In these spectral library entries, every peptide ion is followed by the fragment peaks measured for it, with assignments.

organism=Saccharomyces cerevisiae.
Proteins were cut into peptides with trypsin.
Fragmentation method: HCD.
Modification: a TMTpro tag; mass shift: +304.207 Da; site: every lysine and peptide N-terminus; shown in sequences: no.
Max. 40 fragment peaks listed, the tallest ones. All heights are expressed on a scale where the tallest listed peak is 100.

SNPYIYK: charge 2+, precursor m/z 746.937
178.391  10.33
178.397  68.48
230.170  25.23
233.180  9.11
239.529  5.57
261.122  7.53 [PY internal]
305.214  29.21 [tag ion]
364.251  13.41 [a1]
375.167  7.32 [NPY internal]
379.802  6.14
388.289  12.52
392.246  32.77 [b1]
451.319  47.09 [y1]
461.266  5.56
478.295  15.14 [a2]
488.277  7.11 [b2-H2O]
506.289  66.42 [b2]
603.341  10.57 [b3]
614.383  100.00 [y2]
690.359  6.39
727.467  35.93 [y3]
737.932  8.86 [parent-H2O++]
738.414  28.97 [a4]
766.405  71.36 [b4]
851.493  17.35 [a5]
879.488  62.98 [b5]
890.529  7.70 [y4]
987.582  86.05 [y5]
1042.553  27.02 [b6]
1101.623  23.67 [y6]
1162.565  6.02
1188.653  10.29
1263.703  9.09
1330.738  7.61
1331.727  37.65
1332.725  39.46
1335.742  29.42
1337.744  44.31
1338.746  45.28
1398.114  5.69
Estimated confidence: confident

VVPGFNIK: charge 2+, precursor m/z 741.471
178.394  13.05
230.170  12.67
233.180  5.19
305.214  17.75 [tag ion]
376.288  19.84 [a1]
388.288  3.61
404.283  77.49 [b1]
416.193  5.11 [PGFN internal]
418.298  7.37
451.320  33.62 [y1]
475.356  8.17 [a2]
501.282  3.52
503.351  63.92 [b2]
529.277  3.72 [PGFNI internal]
546.357  6.79
564.405  12.78 [y2]
657.426  4.84 [b4]
678.447  12.09 [y3]
773.485  4.81
804.494  3.41 [b5]
816.526  7.70
818.452  7.24
822.463  4.16
824.473  3.46
825.516  6.38 [y4]
842.505  7.42
882.535  7.12 [y5]
918.534  11.54 [b6]
941.574  6.71
962.562  4.05 [y6-NH3]
979.588  100.00 [y6]
1031.620  8.89 [b7]
1078.656  18.40 [y7]
1177.724  3.45
1319.809  3.91
1320.799  13.56
1321.795  16.58
1323.805  5.83
1324.805  14.78
1326.812  13.75
Estimated confidence: confident

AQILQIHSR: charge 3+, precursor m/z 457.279
110.071  8.85 [Imm-H]
122.071  4.17
175.119  15.08 [y1]
178.398  7.26
200.108  6.95 [y3++]
225.098  3.97 [HS internal]
230.170  4.45
251.150  6.99 [IH internal]
252.659  4.17
262.151  12.82 [y2]
305.214  13.68 [tag ion]
311.674  4.18 [y5-H2O++]
334.093  4.08
348.257  4.40 [a1]
351.120  5.04
362.182  3.64
376.252  37.96 [b1]
382.183  10.84 [y3-NH3]
388.288  6.54
393.278  15.60
399.210  22.39 [y3]
451.320  14.81
476.316  7.75 [a2]
504.311  100.00 [b2]
512.294  28.64 [y4]
522.184  19.06
565.363  5.14
589.400  11.41 [a3]
607.273  16.11
617.395  44.21 [b3]
622.342  6.17 [y5-H2O]
622.384  15.38
623.326  14.69 [y5-NH3]
635.268  9.81
640.352  46.41 [y5]
730.479  10.31 [b4]
736.411  4.02 [y6-NH3]
753.437  29.13 [y6]
858.536  3.70 [b5]
866.520  5.09 [y7]
Estimated confidence: confident

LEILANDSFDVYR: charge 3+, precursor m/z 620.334
120.081  13.50 [Imm-F]
136.076  16.04 [Imm-Y]
175.119  9.80 [y1]
178.398  20.37
229.118  4.07
230.077  4.47 [ND internal]
230.170  5.58
305.215  9.12 [tag ion]
321.156  6.27 [y2-NH3]
338.183  5.98 [y2]
344.145  6.89
390.304  5.30 [a1]
418.299  17.83 [b1]
437.251  24.40 [y3]
451.321  36.45
519.346  4.75 [a2]
547.342  80.27 [b2]
550.389  5.82
552.278  15.49 [y4]
562.352  4.97
579.380  5.85
580.363  3.92
606.379  3.85
632.431  9.38 [a3]
652.400  6.51
660.426  100.00 [b3]
677.416  6.29
699.347  13.42 [y5]
748.453  4.27
765.482  5.73
773.510  25.39 [b4]
786.378  29.96 [y6]
844.546  7.55 [b5]
883.393  5.14 [y7-H2O]
901.405  18.70 [y7]
998.422  9.23 [y8-NH3]
1015.447  26.95 [y8]
1069.457  13.37 [y9-NH3]
1086.484  27.61 [y9]
1182.545  3.96 [y10-NH3]
Estimated confidence: confident

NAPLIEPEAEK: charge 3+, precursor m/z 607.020
175.119  3.81
178.398  10.04
199.107  20.42 [EP-CO internal]
209.092  3.90 [EP-H2O internal]
215.102  3.54
227.102  27.81 [EP internal]
230.170  6.68
241.154  8.65
243.134  3.95 [IE internal]
281.679  3.67 [y2-H2O++]
294.177  11.07
298.139  10.94 [PEA internal]
305.214  7.07 [tag ion]
338.134  8.36
356.181  10.25
388.288  5.50
419.257  15.69 [b1]
439.251  26.15 [y5++]
451.320  46.34 [y1]
462.299  7.73 [a2]
490.294  64.89 [b2]
538.352  7.69
562.351  4.35 [y2-H2O]
580.362  28.12 [y2]
587.347  6.02 [b3]
639.399  6.87
651.399  47.17 [y3]
672.436  18.16 [a4]
700.431  100.00 [b4]
726.432  6.33
762.430  6.38 [y4-H2O]
780.442  19.46 [y4]
785.519  5.92 [a5]
813.515  28.20 [b5]
877.494  42.90 [y5]
914.564  3.60 [a6]
942.556  37.45 [b6]
988.526  4.84 [y6-H2O]
1055.553  4.79
1057.559  4.77
Estimated confidence: confident

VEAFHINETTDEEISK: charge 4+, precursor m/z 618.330
110.071  7.35 [Imm-H]
178.397  5.05
217.081  3.71 [TD internal]
230.170  3.64
241.081  3.74 [EE-H2O internal]
245.076  4.54 [DE internal]
259.092  3.38 [EE internal]
269.679  4.87 [y2++]
305.214  4.83 [tag ion]
404.282  4.71 [b1]
430.751  3.88
444.748  29.32 [b5++]
451.320  37.11 [y1]
501.291  10.67 [b6++]
533.326  3.12 [b2]
537.349  5.08
538.352  100.00 [y2]
558.312  17.49 [b7++]
604.363  6.45 [b3]
608.836  5.50
622.833  28.71 [b8++]
651.436  11.13 [y3]
664.352  13.34 [b9-H2O++]
673.357  13.17 [b9++]
705.870  9.40
714.876  7.09 [b10-H2O++]
723.881  3.58 [b10++]
751.431  23.00 [b4]
772.389  7.92 [b11-H2O++]
781.394  48.22 [b11++]
831.918  5.72
836.910  4.65 [b12-H2O++]
845.915  30.91 [b12++]
860.495  3.26 [a5]
888.489  17.00 [b5]
896.439  3.89
901.430  3.09 [b13-H2O++]
910.437  22.81 [b13++]
1001.574  9.10 [b6]
1075.572  2.75
Estimated confidence: confident